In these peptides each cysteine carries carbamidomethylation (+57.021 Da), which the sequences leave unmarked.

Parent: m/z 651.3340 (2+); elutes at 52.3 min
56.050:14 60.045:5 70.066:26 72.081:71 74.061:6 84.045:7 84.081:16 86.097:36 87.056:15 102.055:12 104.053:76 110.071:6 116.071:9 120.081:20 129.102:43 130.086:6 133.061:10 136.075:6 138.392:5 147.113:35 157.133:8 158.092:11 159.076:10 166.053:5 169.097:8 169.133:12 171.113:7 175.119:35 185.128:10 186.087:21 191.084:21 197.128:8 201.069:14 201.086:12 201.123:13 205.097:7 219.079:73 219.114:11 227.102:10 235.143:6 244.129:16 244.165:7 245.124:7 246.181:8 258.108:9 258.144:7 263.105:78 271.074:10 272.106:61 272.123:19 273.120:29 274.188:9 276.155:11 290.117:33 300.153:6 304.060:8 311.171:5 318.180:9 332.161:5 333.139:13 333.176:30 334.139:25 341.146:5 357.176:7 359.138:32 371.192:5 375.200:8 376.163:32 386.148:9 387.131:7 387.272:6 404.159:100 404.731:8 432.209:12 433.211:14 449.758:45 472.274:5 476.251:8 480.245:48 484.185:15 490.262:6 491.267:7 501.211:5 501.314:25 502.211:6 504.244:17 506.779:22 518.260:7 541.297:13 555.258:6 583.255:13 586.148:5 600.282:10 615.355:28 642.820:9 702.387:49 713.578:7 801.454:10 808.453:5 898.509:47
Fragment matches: 175.12 (y1); 274.19 (y2); 387.27 (y3); 501.31 (y5); 615.36 (y6); 702.39 (y7); 801.45 (y8); 898.51 (y9); 449.76 (y9^2); 506.78 (y10^2); 219.08 (b2); 290.12 (b3); 404.16 (b4); 501.21 (b5); 600.28 (b6); 158.09 (y1-17); 201.07 (b2-18); 272.11 (b3-18); 386.15 (b4-18); 387.13 (b4-17); 484.19 (b5-17); 583.26 (b6-17); 191.08 (a2); 376.16 (a4); 642.82 (precursor-17^2); 159.08 (int. SA); 169.13 (int. PV-28); 171.11 (int. GL); 186.09 (int. AN); 197.13 (int. PV); 273.12 (int. SAN); 311.17 (int. NPV); 60.05 (imm S); 70.07 (imm P); 72.08 (imm V); 86.10 (imm L/I); 87.06 (imm N); 104.05 (imm M)
Hits:
1. MSANPVSNGGLVR	0.99
Modified residues: none; Elemental formula: C53H92N18O18S; Matched intensity: 56%; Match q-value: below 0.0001; Protein: Phosphoketolase (CNAG_06923, J9VR37); Location: 374-386; Measured neutral mass: 1300.653 Da; Order not shown by the fragments: M1-S2

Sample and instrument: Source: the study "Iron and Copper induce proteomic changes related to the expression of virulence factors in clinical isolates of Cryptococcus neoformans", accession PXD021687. The material is from Cryptococcus neoformans VNI. Proteolysis: trypsin. The instrument in this experiment was Q Exactive HF.